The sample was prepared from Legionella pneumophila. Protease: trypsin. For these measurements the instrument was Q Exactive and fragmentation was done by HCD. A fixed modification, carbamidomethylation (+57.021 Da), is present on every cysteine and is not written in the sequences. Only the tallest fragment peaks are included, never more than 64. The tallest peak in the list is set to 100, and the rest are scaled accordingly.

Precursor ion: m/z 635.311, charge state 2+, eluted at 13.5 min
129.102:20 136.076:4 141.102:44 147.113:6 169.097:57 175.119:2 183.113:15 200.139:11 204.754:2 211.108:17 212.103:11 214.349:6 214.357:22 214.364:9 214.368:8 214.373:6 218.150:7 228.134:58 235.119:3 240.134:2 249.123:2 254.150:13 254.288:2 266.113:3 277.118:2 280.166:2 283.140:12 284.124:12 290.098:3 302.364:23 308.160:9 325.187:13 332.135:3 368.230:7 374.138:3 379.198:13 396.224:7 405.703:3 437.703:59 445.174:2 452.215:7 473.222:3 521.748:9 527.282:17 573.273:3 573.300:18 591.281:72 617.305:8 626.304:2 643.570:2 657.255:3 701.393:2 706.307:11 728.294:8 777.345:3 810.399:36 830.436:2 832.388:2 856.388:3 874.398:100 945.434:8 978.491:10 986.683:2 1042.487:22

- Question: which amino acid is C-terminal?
  Lysine, written K.

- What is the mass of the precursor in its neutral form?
  The calculation (m/z − 1.00728) × 2 returns 1268.607 Da.

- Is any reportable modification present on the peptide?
  Yes, the peptide has oxidation on M9 and deamidation on Q10.

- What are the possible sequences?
  LNPAPADPM[Oxidation]Q[Deamidated]AK
Conf.: almost certain, 98%

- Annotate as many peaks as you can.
  129.102	y1-18
141.102	internal PA-28
147.113	y1
169.097	internal PA
200.139	a2
211.108	b2-17
212.103	internal NP
218.150	y2
228.134	b2
240.134	internal APA
283.140	internal NPA
284.124	internal PAD
308.160	b3-17
325.187	b3
368.230	a4
374.138	internal PM[Oxidation]Q[Deamidated]
379.198	b4-17
396.224	b4
405.703	y8-64^2
437.703	y8^2
445.174	internal PM[Oxidation]Q[Deamidated]A
452.215	internal PAPAD
473.222	y9^2
521.748	y10^2
527.282	y5-64
591.281	y5
626.304	parent-18^2
657.255	internal PADPM[Oxidation]Q[Deamidated]
706.307	y6
777.345	y7
810.399	y8-64
856.388	y8-18
874.398	y8
945.434	y9
978.491	y10-64
1042.487	y10

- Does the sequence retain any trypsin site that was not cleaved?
  No missed cleavages.